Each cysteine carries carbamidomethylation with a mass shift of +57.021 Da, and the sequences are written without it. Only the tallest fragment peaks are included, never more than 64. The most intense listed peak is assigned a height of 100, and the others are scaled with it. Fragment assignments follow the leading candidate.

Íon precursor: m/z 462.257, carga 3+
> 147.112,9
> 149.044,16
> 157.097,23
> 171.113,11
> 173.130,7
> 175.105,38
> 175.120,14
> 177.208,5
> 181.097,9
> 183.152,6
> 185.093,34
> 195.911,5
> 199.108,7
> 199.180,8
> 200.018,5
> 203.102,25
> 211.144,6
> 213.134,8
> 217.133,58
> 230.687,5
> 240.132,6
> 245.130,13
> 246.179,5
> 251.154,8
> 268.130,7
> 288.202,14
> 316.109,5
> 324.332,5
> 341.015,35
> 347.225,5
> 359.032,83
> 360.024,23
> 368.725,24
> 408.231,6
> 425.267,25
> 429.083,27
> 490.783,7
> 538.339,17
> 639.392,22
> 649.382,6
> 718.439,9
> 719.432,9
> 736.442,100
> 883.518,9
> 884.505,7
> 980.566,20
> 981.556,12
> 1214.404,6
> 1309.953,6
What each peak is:
y1 +R 175.120
y2 +L 288.202
y3 +H 425.267
y3^2 213.134
y4 +I 538.339
y5 +T 639.392
y6 +P 736.442
y6^2 368.725
y7 +F 883.518
y8 +P 980.566
y8^2 490.783
b2 +TT 203.102
y3-NH3 408.231
y6-H2O 718.439
b2-H2O 185.093
a2 175.105
internal TP-CO 171.113
internal TP-H2O 181.097
internal TP 199.108
internal PF-CO 217.133
internal PF 245.130
Plausible peptides:
1. TTTTPFPTIHLR [almost certain, 99%]
Molecular formula: C63H101N17O18; Calculated mass: 1383.7510 Da; Intensity explained: 57%; Bonds covered: 9 of 11; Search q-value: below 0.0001; Protein: Protein MENT (MENT, Q9BUN1); Species: Homo sapiens; Stretches of unproven order: none

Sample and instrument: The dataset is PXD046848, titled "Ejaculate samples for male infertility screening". The sample under study is from Homo sapiens. Conditions of this sample: material: spermatozoa; clinical group: healthy normozoospermic fertile. Digested with trypsin. Acquisition was done on Q Exactive HF.